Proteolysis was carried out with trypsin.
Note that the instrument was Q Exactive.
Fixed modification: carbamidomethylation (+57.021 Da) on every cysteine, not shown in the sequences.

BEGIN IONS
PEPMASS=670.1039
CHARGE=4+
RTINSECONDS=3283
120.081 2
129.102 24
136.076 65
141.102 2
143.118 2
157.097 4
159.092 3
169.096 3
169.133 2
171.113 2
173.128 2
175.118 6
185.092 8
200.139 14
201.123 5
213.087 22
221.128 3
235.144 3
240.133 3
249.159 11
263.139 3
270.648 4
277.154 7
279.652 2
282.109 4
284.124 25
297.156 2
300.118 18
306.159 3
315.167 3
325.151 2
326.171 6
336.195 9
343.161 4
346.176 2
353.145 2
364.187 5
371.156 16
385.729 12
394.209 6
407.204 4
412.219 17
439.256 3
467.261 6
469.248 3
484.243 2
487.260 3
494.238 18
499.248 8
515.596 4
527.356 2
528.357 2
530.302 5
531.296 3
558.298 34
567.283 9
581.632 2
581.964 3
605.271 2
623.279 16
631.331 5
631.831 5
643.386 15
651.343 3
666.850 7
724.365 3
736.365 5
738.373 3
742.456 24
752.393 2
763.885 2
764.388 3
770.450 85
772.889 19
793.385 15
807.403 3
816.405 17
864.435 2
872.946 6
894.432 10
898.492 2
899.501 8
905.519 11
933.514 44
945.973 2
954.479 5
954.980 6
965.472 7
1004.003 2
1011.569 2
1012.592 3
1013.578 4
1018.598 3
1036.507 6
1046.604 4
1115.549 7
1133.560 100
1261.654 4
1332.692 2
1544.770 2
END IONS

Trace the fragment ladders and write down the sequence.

Precursor at m/z 670.1039 and 4+, hence neutral mass 2676.386 Da.

Here is the y series, read from the C-terminus and starting from water plus a proton (19.018):
y1 175.118: +156.100 = R
y2 306.159: +131.041 = M
y3 407.204: +101.045 = T
y4 494.238: +87.034 = S
y5 623.279: +129.041 = E
y6 736.365: +113.086 = L/I
y7 793.385: +57.020 = G
y8 894.432: +101.047 = T
y9 965.472: +71.040 = A
y10 1036.507: +71.035 = A
y11 1133.560: +97.053 = P
y12 1261.654: +128.094 = K
y13 1332.692: +71.038 = A
y15 1544.770: +212.078 = tentatively D + P, order unknown
Subtracting the last y ion from MH+: 1132.62 = a gap of unknown composition

Take a proton (1.007) as the start and read the b series from the N-terminus:
b 487.260: +486.253 = a gap of unknown composition
b 558.298: +71.038 = A
b 770.450: +212.152 = tentatively L/I + V, order unknown
b 933.514: +163.064 = Y
b 1046.604: +113.090 = L/I

The complement of y 1544.770 lies 87.03 from b 1046.604: S

The steps fix (486.253 Da)A(212.152 Da)YLS(212.078 Da)AKPAATGLESTMR, where a mass stands for residues that they leave open. Mass does not tell L from I, so L stands for either.

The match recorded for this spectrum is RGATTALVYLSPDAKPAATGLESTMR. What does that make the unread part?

RGATT accounts for the 486.253 gap (calc. 486.255).
LV accounts for the 212.152 gap (calc. 212.152).
PD accounts for the 212.078 gap (calc. 212.080).
The peptide's calculated mass is 2676.390 Da.

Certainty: 0.99
Interpreted peaks: immonium Y (136.08), int. PA-CO (141.10), int. GL-CO (143.12), int. SP-CO (157.10), int. PA (169.10), int. GL (171.11), int. LS-CO (173.13), y1 (175.12), int. SP (185.09), int. AK (200.14), int. LS (201.12), int. PD (213.09), int. VY-CO (235.14), int. PAA (240.13), int. YL-CO (249.16), int. VY (263.14), b6-H2O²⁺ (270.65), int. YL (277.15), b6²⁺ (279.65), int. SPD-H2O (282.11), int. PDA (284.12), int. SPD (300.12), y2 (306.16), int. DAK (315.17), b7²⁺ (336.20), int. YLS-H2O (346.18), int. YLS (364.19), int. SPDA (371.16), b8²⁺ (385.73), y3 (407.20), int. PDAK (412.22), b9²⁺ (467.26), b5-H2O (469.25), b5 (487.26), y4 (494.24), y15³⁺ (515.60), a6 (530.30), a6 isotope (531.30), b6 (558.30), y11²⁺ (567.28), y5-H2O (605.27), y5 (623.28), y12²⁺ (631.33), y12²⁺ isotope (631.83), y13²⁺ (666.85), y14²⁺ (724.37), y6 (736.37), a8 (742.46), y15-H2O²⁺ (763.89), y15-H2O²⁺ isotope (764.39), b8 (770.45), y15²⁺ (772.89), y7 (793.39), y16-H2O²⁺ (807.40), y16²⁺ (816.41), y17-NH3²⁺ (864.44), y17²⁺ (872.95), y8 (894.43), a9 (905.52), b9 (933.51), y18-NH3²⁺ (945.97), y18²⁺ (954.48), y18²⁺ isotope (954.98), y9 (965.47), y19²⁺ (1004.00), a10 (1018.60), y10 (1036.51), b10 (1046.60), y11-H2O (1115.55), y11 (1133.56), y12 (1261.65), y13 (1332.69), y15 (1544.77)